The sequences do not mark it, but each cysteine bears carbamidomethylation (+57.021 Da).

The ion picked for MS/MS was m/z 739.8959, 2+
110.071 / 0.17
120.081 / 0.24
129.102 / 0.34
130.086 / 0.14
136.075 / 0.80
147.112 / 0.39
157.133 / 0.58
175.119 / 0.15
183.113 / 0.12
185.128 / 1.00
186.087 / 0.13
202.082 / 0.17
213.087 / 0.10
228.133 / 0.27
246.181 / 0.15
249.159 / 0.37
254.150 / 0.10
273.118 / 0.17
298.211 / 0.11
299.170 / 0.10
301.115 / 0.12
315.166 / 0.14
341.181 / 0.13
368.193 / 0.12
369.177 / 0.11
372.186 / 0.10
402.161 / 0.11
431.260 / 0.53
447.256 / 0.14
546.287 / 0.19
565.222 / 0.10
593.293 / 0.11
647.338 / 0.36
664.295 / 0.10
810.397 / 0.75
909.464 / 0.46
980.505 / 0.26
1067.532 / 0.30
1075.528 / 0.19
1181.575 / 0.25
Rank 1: LALNSAVYTDGQVK
Certainty: firm, 99%
Modified residues: none | Calculated mass: 1477.7777 Da | Intensity explained: 78% | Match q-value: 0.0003 | Measured neutral mass: 1477.777 Da | Stretches of unproven order: L1-A2, G11-Q12
Fragment ions:
185.128: b(2)
136.075: immonium Y
810.397: y(7)
157.133: a(2)
431.260: y(4)
909.464: y(8)
147.112: y(1)
647.338: y(6)
129.102: y(1)-H2O
1067.532: y(10)
228.133: internal-LN
980.505: y(9)
1181.575: y(11)
546.287: y(5)
273.118: internal-NSA
202.082: internal-NS
246.181: y(2)
130.086: y(1)-NH3
315.166: internal-LNS
186.087: internal-GQ
301.115: internal-DGQ
402.161: internal-TDGQ
298.211: b(3)
299.170: internal-ALN
372.186: internal-NSAV

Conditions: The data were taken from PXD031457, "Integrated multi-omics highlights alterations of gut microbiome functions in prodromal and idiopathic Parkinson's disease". Experimental condition: organism: human gut metagenome; material: feces. The digesting enzyme was trypsin. What were the spectra measured on? Q Exactive HF.